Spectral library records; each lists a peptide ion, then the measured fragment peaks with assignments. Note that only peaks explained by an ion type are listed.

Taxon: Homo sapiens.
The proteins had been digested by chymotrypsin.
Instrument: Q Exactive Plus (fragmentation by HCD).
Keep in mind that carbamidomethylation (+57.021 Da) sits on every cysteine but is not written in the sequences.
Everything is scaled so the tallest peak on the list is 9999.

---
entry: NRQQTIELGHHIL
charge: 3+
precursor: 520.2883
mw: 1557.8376
mz_array: [101.071, 102.055, 110.072, 132.102, 305.656, 314.661, 382.246, 527.270, 576.325, 610.305, 628.315, 644.846, 657.835, 658.332, 689.414, 741.402, 800.441, 870.440]
intensity_array: [2369, 5115, 7975, 2468, 3980, 4118, 3648, 4693, 3439, 3092, 9999, 4010, 2433, 2640, 2868, 3782, 2959, 3932]
label: ["Q immonium", "E immonium", "H immonium", "y1", "b5-H2O^2", "b5^2", "y3", "b4", "y5", "b5-H2O", "b5", "y11^2", "b11^2", "b11^2 isotope", "y6", "b6", "y7-H2O", "b7"]
Est. probability: 0.99

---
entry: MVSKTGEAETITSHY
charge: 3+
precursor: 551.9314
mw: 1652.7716
mz_array: [102.055, 104.053, 110.072, 136.076, 182.081, 187.144, 198.124, 201.087, 203.121, 215.139, 216.134, 225.098, 231.116, 301.129, 308.135, 317.182, 319.140, 326.146, 406.172, 507.219, 574.282, 602.300, 620.304, 668.820, 703.331, 721.351, 733.359, 761.872, 804.382, 850.391, 903.431, 921.430, 933.429, 1107.489, 1190.539, 1208.538]
intensity_array: [1072, 3886, 3115, 1046, 856, 1437, 412, 551, 9999, 594, 2590, 1174, 2210, 365, 411, 489, 3789, 792, 1451, 4243, 798, 377, 1813, 372, 2097, 2634, 570, 624, 978, 739, 437, 750, 465, 801, 705, 1485]
label: ["E immonium", "M immonium", "H immonium", "Y immonium", "y1", "int TI-CO", "int SK-H2O", "int EA", "a2", "int TI", "int SK", "int SH", "b2", "y2-H2O", "int TSH-H2O", "int SKT", "y2", "int TSH", "y3", "y4", "b11^2", "y5-H2O", "y5", "y12^2", "y6-H2O", "y6", "b7", "y14^2", "b8", "y7", "y8-H2O", "y8", "b9", "y10", "y11-H2O", "y11"]
Est. probability: 0.99